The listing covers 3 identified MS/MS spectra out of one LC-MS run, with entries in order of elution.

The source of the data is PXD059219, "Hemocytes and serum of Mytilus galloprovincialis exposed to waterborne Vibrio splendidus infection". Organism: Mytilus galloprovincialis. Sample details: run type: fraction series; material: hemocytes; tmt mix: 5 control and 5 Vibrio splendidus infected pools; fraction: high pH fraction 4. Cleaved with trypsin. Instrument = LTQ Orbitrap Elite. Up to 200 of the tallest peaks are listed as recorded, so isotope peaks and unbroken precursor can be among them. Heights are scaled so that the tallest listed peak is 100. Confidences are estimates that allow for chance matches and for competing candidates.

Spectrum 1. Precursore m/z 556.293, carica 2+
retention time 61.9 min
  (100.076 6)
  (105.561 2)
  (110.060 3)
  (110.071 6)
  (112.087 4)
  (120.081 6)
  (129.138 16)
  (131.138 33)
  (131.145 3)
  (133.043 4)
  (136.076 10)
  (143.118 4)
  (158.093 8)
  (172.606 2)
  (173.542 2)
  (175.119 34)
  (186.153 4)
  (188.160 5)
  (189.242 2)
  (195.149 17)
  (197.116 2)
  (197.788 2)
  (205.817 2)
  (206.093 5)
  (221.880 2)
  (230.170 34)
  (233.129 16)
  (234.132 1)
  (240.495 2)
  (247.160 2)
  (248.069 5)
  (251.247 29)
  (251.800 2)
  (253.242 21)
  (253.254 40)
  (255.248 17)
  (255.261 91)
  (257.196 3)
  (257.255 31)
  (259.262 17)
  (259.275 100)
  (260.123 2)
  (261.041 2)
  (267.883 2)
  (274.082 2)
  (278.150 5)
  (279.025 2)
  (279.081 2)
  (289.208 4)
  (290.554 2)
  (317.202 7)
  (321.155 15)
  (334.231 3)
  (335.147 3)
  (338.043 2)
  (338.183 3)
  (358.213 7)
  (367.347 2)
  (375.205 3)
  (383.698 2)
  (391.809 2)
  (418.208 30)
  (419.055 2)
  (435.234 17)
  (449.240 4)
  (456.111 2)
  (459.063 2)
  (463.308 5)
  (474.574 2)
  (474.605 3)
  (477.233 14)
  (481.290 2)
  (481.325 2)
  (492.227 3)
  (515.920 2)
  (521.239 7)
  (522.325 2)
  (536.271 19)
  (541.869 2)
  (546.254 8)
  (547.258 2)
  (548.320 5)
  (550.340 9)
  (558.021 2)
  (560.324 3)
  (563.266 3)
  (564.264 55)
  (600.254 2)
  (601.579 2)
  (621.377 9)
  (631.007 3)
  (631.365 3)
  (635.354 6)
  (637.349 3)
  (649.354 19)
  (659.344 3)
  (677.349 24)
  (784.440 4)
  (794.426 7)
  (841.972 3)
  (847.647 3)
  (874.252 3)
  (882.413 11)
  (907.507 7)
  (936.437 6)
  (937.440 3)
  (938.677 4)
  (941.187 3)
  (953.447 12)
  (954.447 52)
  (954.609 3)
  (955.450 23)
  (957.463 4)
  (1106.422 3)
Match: [TMT6plex]-SC[Carbamidomethyl]SIPYR
Conf.: 99%
Mods: a TMT 6/10/11-plex tag on the N-terminus and carbamidomethylation on C2
Formula: C45[13C]4H79N12[15N]O14S
Explained intensity: 35%
Species: Mytilus galloprovincialis
Annotation:
m/z 175.119: y1
m/z 338.183: y2
m/z 435.234: y3
m/z 548.320: y4
m/z 635.354: y5
m/z 317.202: b1
m/z 477.233: b2
m/z 564.264: b3
m/z 677.349: b4
m/z 158.093: y1-17
m/z 321.155: y2-17
m/z 418.208: y3-17
m/z 546.254: b3-18
m/z 659.344: b4-18
m/z 289.208: a1
m/z 449.240: a2
m/z 536.271: a3
m/z 649.354: a4
m/z 112.087: R-17 immonium
m/z 133.043: C(cam) immonium
m/z 136.076: Y immonium
m/z 230.170: whole tag
m/z 129.138: reporter ion
m/z 131.138: reporter ion
m/z 131.145: reporter ion
m/z 547.258: b3-18 iso1

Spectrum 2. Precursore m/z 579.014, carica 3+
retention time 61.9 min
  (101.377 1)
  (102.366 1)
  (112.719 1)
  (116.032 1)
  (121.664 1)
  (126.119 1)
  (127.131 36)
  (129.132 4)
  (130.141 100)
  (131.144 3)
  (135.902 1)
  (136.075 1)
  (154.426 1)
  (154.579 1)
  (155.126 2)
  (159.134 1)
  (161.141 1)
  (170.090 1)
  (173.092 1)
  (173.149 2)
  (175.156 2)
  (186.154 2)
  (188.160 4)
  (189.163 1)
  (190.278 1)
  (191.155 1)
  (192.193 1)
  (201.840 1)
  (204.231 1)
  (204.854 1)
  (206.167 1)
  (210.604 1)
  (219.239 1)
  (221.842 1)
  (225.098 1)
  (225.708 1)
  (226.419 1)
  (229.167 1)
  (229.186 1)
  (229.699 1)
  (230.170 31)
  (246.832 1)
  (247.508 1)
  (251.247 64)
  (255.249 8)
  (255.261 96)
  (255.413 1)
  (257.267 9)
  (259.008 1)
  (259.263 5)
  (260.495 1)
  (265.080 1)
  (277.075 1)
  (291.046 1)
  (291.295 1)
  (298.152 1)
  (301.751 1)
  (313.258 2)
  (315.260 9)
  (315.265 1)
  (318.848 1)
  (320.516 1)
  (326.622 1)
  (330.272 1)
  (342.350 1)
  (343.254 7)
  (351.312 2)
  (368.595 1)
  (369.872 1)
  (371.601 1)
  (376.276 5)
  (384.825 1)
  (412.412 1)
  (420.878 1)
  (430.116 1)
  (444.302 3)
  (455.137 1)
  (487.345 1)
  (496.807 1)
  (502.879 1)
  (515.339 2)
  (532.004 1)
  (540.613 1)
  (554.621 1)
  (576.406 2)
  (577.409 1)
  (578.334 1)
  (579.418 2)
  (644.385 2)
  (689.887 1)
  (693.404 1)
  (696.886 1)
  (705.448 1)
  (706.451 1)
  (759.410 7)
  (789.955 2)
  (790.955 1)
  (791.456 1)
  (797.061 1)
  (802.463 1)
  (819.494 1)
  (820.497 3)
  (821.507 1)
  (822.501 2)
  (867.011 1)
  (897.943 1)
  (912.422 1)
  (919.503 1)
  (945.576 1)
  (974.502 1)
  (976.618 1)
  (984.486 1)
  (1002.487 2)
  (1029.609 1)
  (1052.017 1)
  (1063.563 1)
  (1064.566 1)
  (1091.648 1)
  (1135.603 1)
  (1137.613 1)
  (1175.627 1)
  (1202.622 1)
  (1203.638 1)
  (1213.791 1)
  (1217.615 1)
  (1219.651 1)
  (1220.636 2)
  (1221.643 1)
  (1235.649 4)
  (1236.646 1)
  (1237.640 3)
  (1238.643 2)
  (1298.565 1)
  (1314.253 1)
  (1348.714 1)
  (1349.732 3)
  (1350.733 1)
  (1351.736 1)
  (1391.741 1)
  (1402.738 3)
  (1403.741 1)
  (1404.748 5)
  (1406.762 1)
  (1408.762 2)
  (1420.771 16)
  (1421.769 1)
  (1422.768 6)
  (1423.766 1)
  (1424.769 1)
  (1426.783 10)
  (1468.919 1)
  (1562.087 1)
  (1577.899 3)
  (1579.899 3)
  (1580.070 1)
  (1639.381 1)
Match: [TMT6plex]-ITAEDNEK[TMT6plex]K[TMT6plex]
Conf.: 90%
Mods: a TMT 6/10/11-plex tag on the N-terminus, a TMT 6/10/11-plex tag on K8 and a TMT 6/10/11-plex tag on K9
Formula: C67[13C]12H134N15[15N]3O24
Explained intensity: 39%
Species: Mytilus galloprovincialis
Annotation:
m/z 376.276: y1
m/z 976.618: y4
m/z 1091.648: y5
m/z 696.886: y8^2
m/z 343.254: b1
m/z 444.302: b2
m/z 515.339: b3
m/z 644.385: b4
m/z 759.410: b5
m/z 1002.487: b7
m/z 984.486: b7-18
m/z 315.260: a1
m/z 487.345: a3
m/z 974.502: a7
m/z 230.170: whole tag
m/z 126.119: reporter ion
m/z 127.131: reporter ion
m/z 129.132: reporter ion
m/z 130.141: reporter ion
m/z 131.144: reporter ion

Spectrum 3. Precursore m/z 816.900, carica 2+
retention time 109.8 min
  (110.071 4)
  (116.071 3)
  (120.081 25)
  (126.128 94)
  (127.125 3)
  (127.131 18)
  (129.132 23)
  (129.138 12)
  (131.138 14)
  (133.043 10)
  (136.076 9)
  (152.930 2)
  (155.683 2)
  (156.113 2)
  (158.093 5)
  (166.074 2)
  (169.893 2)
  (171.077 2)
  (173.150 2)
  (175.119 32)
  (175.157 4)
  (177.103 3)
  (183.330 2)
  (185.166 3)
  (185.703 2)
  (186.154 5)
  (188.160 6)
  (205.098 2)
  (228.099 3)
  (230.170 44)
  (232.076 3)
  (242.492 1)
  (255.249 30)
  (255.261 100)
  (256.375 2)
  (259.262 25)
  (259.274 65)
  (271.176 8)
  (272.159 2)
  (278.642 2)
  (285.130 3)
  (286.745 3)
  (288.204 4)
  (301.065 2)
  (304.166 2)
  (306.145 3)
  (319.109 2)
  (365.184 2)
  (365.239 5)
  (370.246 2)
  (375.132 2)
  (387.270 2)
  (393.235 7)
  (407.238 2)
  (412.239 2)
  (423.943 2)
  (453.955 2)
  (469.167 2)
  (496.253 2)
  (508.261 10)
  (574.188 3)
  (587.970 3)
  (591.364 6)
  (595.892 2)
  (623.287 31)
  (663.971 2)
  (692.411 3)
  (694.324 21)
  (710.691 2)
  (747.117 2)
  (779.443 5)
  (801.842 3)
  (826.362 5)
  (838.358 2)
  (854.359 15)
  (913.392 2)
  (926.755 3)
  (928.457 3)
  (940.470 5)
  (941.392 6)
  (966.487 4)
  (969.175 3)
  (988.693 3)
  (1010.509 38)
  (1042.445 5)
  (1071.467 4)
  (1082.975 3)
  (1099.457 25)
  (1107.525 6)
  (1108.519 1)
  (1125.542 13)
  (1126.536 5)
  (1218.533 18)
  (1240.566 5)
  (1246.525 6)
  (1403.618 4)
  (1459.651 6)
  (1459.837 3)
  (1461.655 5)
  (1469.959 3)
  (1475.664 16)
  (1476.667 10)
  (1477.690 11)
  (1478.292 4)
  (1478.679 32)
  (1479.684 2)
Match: [TMT6plex]-YDDAC[Carbamidomethyl]STGFVIR
Conf.: 99%
Mods: a TMT 6/10/11-plex tag on the N-terminus and carbamidomethylation on C5
Formula: C68[13C]4H110N17[15N]O23S
Explained intensity: 55%
Annotation:
m/z 175.119: y1
m/z 288.204: y2
m/z 387.270: y3
m/z 591.364: y5
m/z 692.411: y6
m/z 779.443: y7
m/z 1010.509: y9
m/z 1125.542: y10
m/z 1240.566: y11
m/z 393.235: b1
m/z 508.261: b2
m/z 623.287: b3
m/z 694.324: b4
m/z 854.359: b5
m/z 941.392: b6
m/z 1042.445: b7
m/z 1099.457: b8
m/z 1246.525: b9
m/z 158.093: y1-17
m/z 271.176: y2-17
m/z 370.246: y3-17
m/z 1107.525: y10-18
m/z 365.239: a1
m/z 826.362: a5
m/z 913.392: a6
m/z 1071.467: a8
m/z 1218.533: a9
m/z 304.166: internal GFV
m/z 306.145: internal TGF
m/z 319.109: internal AC[Carbamidomethyl]S
m/z 120.081: F immonium
m/z 133.043: C(cam) immonium
m/z 136.076: Y immonium
m/z 230.170: whole tag
m/z 126.128: reporter ion
m/z 127.125: reporter ion
m/z 127.131: reporter ion
m/z 129.132: reporter ion
m/z 129.138: reporter ion
m/z 131.138: reporter ion
m/z 1108.519: y10-18 iso1